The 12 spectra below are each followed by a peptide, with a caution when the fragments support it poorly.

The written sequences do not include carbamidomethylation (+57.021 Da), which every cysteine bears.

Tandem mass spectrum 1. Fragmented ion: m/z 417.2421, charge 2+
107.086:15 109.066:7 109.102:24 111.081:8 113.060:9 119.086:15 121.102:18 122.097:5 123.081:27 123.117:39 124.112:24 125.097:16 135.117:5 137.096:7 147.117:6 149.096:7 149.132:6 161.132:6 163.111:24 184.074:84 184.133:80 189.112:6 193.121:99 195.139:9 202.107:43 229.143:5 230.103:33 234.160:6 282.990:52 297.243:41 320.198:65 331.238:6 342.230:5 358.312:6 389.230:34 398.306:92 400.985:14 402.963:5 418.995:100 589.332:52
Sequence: unknown

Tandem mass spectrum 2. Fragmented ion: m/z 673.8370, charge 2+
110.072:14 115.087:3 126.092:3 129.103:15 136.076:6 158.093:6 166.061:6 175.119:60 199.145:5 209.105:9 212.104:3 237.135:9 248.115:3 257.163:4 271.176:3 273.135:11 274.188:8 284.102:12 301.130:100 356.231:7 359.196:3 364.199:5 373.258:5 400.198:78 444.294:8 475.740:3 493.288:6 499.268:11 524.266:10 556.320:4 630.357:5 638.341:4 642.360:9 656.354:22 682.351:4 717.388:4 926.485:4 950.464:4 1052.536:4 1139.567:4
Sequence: IADPPKQGYSDR (toss-up, 40%); alternatively none of these (toss-up, 60%)
Fragment matches: {"136.076": "Y immonium", "158.093": "y1-NH3", "175.119": "y1", "475.740": "y8++", "524.266": "y9++", "950.464": "y8"}

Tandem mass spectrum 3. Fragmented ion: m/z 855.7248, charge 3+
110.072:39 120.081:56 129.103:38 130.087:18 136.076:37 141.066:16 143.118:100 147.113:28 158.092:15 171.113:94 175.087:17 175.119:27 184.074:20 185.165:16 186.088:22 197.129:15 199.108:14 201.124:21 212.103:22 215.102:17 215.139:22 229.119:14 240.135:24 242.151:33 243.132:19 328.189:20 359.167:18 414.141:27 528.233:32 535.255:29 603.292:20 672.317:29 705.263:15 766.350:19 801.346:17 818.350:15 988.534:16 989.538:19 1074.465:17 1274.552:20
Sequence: no peptide assigned

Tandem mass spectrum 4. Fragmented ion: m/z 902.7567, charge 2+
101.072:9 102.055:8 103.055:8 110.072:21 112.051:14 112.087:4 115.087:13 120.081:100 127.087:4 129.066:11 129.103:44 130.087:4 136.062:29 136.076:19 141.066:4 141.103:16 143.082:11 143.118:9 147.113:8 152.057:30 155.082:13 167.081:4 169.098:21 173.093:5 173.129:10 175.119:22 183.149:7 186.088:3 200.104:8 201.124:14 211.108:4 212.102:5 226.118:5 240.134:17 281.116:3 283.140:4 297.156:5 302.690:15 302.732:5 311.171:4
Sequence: no peptide assigned

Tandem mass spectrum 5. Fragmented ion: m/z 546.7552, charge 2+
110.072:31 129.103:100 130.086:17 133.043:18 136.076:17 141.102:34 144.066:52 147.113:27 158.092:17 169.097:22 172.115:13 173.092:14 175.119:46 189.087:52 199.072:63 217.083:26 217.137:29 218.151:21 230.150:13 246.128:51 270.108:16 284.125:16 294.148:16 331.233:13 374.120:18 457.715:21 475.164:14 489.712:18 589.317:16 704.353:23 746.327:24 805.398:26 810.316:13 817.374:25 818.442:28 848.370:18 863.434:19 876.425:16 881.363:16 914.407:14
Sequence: DTATDEEIAK (near certain, 99%)
Modifications: none | Monoisotopic mass: 1091.4982 Da | Precursor mass error: -2.2 ppm | Explained intensity: 42% | Protein: Inhibitor I9 domain-containing protein (NCU16822, V5INN0)
Fragment matches: {"129.103": "y1-H2O", "130.086": "y1-NH3", "147.113": "y1", "189.087": "a2", "199.072": "b2-H2O", "217.083": "b2", "218.151": "y2", "270.108": "b3-H2O", "331.233": "y3", "374.120": "internal DEE", "589.317": "y5", "704.353": "y6", "805.398": "y7", "876.425": "y8"}

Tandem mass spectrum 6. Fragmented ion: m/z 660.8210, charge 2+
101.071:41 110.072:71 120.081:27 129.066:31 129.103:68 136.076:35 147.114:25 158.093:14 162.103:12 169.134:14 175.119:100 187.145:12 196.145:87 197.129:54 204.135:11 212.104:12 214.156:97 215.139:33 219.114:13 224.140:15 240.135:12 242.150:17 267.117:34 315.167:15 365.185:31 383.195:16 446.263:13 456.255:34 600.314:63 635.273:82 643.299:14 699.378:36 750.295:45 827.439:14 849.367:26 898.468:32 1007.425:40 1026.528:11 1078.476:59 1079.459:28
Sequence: YMQAQVGSPPSR (near certain, 98%)
Modifications: none | Monoisotopic mass: 1319.6292 Da | Precursor mass error: -1.3 ppm | Explained intensity: 30% | Protein: Exocyst complex component exo84 (exo84, Q7S8B6)
Fragment matches: {"101.071": "Q immonium", "136.076": "Y immonium", "158.093": "y1-NH3", "175.119": "y1", "267.117": "a2", "456.255": "y4", "600.314": "y6", "699.378": "y7", "827.439": "y8", "898.468": "y9", "1026.528": "y10"}

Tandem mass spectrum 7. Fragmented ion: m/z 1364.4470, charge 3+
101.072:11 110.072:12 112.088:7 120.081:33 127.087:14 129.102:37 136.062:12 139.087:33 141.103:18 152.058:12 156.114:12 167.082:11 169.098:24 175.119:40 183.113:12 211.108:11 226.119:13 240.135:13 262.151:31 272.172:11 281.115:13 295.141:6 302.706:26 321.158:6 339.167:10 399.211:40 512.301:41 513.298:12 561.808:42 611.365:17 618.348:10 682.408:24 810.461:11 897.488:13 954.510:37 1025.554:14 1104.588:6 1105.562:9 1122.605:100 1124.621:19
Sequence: none found

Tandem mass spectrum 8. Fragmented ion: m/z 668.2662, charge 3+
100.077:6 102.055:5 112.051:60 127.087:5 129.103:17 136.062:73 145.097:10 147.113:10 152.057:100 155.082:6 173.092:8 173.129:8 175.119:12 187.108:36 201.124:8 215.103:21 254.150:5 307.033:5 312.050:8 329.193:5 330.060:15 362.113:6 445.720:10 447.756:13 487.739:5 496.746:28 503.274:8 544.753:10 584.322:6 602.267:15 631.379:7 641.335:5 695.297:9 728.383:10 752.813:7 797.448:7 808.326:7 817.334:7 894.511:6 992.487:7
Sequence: ATVEDADDT[+79.9663]DEEETARR (likely, 80%); alternatively ATVEDADDTDEEET[+79.9663]ARR (long shot, 10%)
Protein: Nulp1-pending protein (NCU03367, Q7RX23)
Fragment matches (best match): {"102.055": "E immonium", "145.097": "a2", "155.082": "b2-H2O", "173.092": "b2", "175.119": "y1", "254.150": "b3-H2O", "445.720": "y7++", "544.753": "y9-H3PO4++", "602.267": "y10-H3PO4++", "695.297": "y12-H3PO4++", "752.813": "y13-H3PO4++", "817.334": "b8"}

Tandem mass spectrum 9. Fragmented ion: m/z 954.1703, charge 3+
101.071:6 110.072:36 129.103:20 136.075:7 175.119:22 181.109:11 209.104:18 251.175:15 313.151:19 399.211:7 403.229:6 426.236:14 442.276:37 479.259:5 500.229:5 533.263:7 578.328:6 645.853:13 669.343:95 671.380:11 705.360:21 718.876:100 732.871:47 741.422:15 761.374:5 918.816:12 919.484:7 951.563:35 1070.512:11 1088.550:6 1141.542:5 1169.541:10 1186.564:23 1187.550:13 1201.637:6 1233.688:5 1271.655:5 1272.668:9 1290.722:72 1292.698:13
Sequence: unidentified

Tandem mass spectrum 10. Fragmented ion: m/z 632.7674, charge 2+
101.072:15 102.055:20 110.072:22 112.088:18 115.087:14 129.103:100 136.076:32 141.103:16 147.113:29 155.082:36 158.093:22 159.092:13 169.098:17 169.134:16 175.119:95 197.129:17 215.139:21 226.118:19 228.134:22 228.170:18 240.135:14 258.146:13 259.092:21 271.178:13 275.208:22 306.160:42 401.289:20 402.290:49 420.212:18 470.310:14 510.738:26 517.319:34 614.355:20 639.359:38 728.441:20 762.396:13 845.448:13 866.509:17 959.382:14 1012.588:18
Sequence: EDNWREEMR (long shot, 30%); alternatively none of these (likely, 70%)
Fragment matches: {"102.055": "a1", "112.088": "R-NH3 immonium", "158.093": "y1-NH3", "159.092": "W immonium", "175.119": "y1", "306.160": "y2", "510.738": "y7++", "959.382": "b7"}

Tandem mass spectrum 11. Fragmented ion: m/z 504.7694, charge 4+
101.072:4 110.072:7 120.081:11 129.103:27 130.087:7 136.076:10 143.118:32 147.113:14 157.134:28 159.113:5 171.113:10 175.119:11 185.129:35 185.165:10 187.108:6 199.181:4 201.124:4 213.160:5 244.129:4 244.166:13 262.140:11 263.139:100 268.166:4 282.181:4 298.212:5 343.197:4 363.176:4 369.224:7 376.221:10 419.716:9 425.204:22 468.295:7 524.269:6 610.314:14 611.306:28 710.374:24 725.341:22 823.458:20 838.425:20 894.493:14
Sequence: unidentified

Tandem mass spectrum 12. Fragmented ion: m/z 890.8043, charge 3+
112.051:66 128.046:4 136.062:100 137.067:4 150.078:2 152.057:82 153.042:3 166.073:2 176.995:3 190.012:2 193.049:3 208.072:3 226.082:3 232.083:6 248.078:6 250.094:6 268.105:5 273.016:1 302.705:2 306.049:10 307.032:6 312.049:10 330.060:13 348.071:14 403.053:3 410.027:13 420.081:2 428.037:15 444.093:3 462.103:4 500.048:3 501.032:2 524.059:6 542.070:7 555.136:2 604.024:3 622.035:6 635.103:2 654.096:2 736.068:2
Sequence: unassigned

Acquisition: The sample was taken from Neurospora crassa. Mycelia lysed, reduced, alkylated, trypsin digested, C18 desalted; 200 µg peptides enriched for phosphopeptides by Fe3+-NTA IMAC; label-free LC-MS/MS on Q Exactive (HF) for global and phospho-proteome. The sample was digested using trypsin.